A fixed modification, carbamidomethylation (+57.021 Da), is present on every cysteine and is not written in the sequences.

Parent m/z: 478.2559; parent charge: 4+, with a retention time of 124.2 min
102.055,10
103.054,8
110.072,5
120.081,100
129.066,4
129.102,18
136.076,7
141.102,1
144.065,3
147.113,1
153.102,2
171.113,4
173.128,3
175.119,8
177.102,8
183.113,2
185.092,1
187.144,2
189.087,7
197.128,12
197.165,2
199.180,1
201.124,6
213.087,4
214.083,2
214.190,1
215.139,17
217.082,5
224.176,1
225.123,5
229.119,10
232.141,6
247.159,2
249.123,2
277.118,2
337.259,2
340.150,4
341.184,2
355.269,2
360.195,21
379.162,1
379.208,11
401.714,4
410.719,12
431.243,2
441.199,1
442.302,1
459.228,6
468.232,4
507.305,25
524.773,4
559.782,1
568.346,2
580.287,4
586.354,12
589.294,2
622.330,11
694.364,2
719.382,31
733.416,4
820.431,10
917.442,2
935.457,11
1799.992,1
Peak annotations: 102.055 (immonium E) | 120.081 (immonium F) | 173.128 (LS-CO internal) | 175.119 (y1) | 183.113 (LS-H2O internal) | 185.092 (PD-CO internal) | 189.087 (DT-CO internal) | 201.124 (LS internal) | 213.087 (PD internal) | 214.190 (a2) | 217.082 (DT internal) | 224.176 (b2-H2O) | 229.119 (ID internal) | 232.141 (y2) | 249.123 (FE-CO internal) | 277.118 (FE internal) | 337.259 (b3-H2O) | 341.184 (PDK internal) | 355.269 (b3) | 360.195 (y6++) | 379.162 (SSGF internal) | 379.208 (y3) | 401.714 (y7-H2O++) | 410.719 (y7++) | 442.302 (b4) | 459.228 (y8-H2O++) | 468.232 (y8++) | 507.305 (y4) | 524.773 (y9++) | 568.346 (b6-H2O) | 580.287 (y10-H2O++) | 586.354 (b6) | 589.294 (y10++) | 622.330 (y5) | 719.382 (y6) | 733.416 (b7) | 820.431 (y7) | 917.442 (y8-H2O) | 935.457 (y8)
Interpretation: KLLSSGFEIDTPDKFGR
Certainty: near certain
Alternative assignments: n/a
Mods: none | Molecular formula: C86H136N22O27 | Theoretical neutral mass: 1908.9945 Da | Precursor mass error: -0.0 ppm | Intensity explained: 76% | Bond coverage: 13 of 16 | Measured neutral mass: 1908.994 Da | Order not fixed by the main ion series: K1-L3, S5-G6

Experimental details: Taxon: Homo sapiens. Sample conditions: material: peripheral blood mononuclear cells; treatment: untreated control; extract: cytoplasmic proteins; method: LC-MS/MS, Q Exactive. enzyme=trypsin. The fragmentation method was HCD.